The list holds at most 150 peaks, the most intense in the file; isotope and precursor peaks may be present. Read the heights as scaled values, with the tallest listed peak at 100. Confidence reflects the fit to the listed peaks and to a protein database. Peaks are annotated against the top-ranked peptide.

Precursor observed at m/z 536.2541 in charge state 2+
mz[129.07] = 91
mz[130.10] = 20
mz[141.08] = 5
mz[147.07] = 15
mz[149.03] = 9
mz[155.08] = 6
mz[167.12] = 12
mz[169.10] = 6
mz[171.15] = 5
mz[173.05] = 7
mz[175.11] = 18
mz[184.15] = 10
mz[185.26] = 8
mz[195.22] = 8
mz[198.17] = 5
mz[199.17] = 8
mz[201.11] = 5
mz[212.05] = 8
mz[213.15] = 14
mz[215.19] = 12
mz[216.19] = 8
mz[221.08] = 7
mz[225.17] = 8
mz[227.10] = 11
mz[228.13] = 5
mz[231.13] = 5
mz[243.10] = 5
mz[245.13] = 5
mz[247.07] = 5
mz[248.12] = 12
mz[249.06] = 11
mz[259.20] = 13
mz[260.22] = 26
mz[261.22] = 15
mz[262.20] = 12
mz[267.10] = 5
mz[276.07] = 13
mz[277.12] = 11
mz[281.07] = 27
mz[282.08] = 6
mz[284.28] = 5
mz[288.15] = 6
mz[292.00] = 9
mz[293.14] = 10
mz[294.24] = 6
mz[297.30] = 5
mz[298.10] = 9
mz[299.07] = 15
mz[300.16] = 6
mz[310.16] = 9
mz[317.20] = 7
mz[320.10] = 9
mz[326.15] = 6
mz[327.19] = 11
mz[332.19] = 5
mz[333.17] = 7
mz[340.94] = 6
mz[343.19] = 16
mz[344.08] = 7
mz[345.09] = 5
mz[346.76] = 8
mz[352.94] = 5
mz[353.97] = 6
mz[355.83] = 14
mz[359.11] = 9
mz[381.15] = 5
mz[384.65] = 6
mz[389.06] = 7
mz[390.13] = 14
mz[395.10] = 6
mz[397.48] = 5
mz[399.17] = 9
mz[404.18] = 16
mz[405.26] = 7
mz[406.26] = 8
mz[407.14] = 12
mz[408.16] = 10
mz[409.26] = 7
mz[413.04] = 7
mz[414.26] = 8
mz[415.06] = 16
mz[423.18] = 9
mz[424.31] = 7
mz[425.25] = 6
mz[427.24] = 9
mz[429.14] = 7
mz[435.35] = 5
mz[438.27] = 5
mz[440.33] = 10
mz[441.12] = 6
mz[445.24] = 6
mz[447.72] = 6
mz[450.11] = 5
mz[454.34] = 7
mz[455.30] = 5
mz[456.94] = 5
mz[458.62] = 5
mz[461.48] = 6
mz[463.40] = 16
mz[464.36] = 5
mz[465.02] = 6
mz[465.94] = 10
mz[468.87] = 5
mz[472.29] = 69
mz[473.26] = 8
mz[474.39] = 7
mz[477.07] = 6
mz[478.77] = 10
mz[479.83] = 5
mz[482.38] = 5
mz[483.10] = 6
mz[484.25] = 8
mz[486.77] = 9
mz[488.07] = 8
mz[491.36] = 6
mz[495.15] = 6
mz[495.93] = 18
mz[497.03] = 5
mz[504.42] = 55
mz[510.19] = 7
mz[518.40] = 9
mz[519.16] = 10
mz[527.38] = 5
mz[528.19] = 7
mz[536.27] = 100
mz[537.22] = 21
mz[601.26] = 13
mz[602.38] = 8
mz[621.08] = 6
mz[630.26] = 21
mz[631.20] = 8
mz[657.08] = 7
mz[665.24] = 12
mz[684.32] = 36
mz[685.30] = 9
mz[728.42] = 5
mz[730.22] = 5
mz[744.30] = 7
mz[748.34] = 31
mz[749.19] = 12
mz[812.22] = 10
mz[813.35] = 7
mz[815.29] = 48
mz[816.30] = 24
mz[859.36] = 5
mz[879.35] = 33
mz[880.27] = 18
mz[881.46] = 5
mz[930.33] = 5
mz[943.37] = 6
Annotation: y1 +R at 175.11 | y2 +T at 276.07 | y3 +M(ox) at 423.18 | y5 +EI at 665.24 | y6 +M(ox) at 812.22 | y7 +M at 943.37 | y7++ at 472.29 | b2 +KM at 260.22 | b3 +M(ox) at 407.14 | b2-NH3 at 243.10 | b3-NH3 at 390.13 | b7-H2O at 879.35 | b4-NH3 or y4-NH3 at 519.16 | b7-H2O 13C at 880.27
Suggested sequence: KMM(ox)EIM(ox)TR
Reliability: strong, 95%
Next best: none close
Modified residues: oxidation on M3 and oxidation on M6; Monoisotopic mass: 1070.4923 Da; Mass error: +1.3 ppm; Explained intensity: 15%; Organism: Mus musculus; Neutral mass: 1070.494 Da; Order not fixed by the main ion series: E4-I5

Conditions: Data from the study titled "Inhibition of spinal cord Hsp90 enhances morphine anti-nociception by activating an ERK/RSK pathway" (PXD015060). Sample origin: Mus musculus. Sample conditions: material: spinal cord lysate; extract: SDS-PAGE gel slice, in-gel trypsin digest. MS instrument: Orbitrap Fusion Lumos. Fragment m/z values are accurate only to about 0.5.